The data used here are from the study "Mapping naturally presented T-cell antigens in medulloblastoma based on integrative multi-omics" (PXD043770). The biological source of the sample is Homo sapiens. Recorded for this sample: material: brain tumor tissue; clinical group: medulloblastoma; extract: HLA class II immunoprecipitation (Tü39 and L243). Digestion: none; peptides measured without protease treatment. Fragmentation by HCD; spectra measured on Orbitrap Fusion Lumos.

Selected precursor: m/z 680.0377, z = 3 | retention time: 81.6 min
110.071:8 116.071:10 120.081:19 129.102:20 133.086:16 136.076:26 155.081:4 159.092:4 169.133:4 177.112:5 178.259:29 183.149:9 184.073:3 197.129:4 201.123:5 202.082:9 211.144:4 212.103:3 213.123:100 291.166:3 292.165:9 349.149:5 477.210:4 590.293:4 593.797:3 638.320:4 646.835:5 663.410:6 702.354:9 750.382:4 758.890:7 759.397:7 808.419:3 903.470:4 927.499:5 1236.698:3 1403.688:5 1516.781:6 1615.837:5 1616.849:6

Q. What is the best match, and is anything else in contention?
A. SNFQLEEISRAQLVPLPP (confident, 99%)

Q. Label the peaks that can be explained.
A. 116.071: y1 +P, 213.123: y2 +P, 202.082: b2 +SN, 349.149: b3 +F, 477.210: b4 +Q, 590.293: b5 +L, 638.320: b11++, 1403.688: b12 +Q, 702.354: b12++, 1516.781: b13 +L, 758.890: b13++, 1615.837: b14 +V, 808.419: b14++, 184.073: b2-H2O, 593.797: b10-H2O++, 750.382: b13-NH3++, 169.133: int(VP-CO), 183.149: int(PL-CO), 197.129: int(VP), 201.123: int(IS), 211.144: int(PL), 120.081: imm F, 759.397: b13++ isotope, 1616.849: b14 isotope

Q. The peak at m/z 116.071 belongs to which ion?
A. For m/z 116.071, the assignment is y1: the last residue (P), charge 1+.